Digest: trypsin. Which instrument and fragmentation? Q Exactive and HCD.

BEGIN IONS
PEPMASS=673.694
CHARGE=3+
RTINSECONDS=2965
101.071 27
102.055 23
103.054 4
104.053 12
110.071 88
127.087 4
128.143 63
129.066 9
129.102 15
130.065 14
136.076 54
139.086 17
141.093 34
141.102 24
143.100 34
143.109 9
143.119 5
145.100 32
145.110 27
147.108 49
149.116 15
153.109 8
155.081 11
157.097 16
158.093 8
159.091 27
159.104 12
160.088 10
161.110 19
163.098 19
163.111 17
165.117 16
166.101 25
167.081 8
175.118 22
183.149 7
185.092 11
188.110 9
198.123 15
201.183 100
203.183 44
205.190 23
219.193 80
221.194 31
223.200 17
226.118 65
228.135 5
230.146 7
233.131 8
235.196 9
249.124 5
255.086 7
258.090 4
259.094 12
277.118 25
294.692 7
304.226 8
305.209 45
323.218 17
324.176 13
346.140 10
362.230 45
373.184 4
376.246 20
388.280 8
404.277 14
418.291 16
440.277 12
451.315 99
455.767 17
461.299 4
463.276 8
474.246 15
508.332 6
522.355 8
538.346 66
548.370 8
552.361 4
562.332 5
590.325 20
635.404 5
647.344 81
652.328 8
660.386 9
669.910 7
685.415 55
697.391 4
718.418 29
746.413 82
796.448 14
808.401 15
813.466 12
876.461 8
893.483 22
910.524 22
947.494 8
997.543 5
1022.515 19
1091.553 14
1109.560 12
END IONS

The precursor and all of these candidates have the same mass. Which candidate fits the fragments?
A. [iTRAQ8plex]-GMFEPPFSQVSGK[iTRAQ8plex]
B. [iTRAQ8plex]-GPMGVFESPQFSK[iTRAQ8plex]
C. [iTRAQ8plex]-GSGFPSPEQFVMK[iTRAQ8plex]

B, sequence [iTRAQ8plex]-GPMGVFESPQFSK[iTRAQ8plex]. Matched b and y ions per candidate: 3 for A, 14 for B and 2 for C.

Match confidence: 99%
Identified fragments: 451.315 is y1, 538.346 is y2, 685.415 is y3, 813.466 is y4, 910.524 is y5, 455.767 is y5++, 997.543 is y6, 362.230 is b1, 590.325 is b3, 647.344 is b4, 746.413 is b5, 893.483 is b6, 1022.515 is b7, 1109.560 is b8, 796.448 is y4-NH3, 1091.553 is b8-H2O, 562.332 is a3, 718.418 is a5, 373.184 is int(PQF), 101.071 is imm Q, 102.055 is imm E, 104.053 is imm M, 305.209 is cleaved tag